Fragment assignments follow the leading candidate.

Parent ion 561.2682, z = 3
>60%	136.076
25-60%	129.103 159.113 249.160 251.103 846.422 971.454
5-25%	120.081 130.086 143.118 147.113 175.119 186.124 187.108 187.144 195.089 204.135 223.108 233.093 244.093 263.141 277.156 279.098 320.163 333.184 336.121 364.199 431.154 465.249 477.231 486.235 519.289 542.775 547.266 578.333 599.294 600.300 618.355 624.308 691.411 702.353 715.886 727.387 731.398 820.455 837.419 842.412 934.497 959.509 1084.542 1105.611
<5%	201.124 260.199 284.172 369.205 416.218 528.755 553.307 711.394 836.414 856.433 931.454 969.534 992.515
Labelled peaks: y7 727.387 | y7^2 364.199 | y8 842.412 | y9 971.454 | y9^2 486.235 | y10 1084.542 | y10^2 542.775 | y11^2 624.308 | y13^2 702.353 | b2 279.098 | b3 336.121 | y9-H2O^2 477.231 | a2 251.103 | YGV internal 320.163 | immonium Y 136.076
Peptide call: DYGVYLEDSGHTLRG [0.99]
Modified residues: none
Theoretical neutral mass: 1680.7744 Da
Bonds covered: 7 of 14
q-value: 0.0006
Measured neutral mass: 1680.783 Da
Cleavage: one end was not made by the enzyme

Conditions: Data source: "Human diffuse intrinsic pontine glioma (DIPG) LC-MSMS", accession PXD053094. Organism: Homo sapiens. Experimental condition: material: anti-Flag immunoprecipitate from whole-cell lysate; extract: Flag affinity pull-down, SDS-PAGE gel bands. Protease for the digest: trypsin. For these measurements the instrument was Q Exactive HF and fragmentation was done by HCD.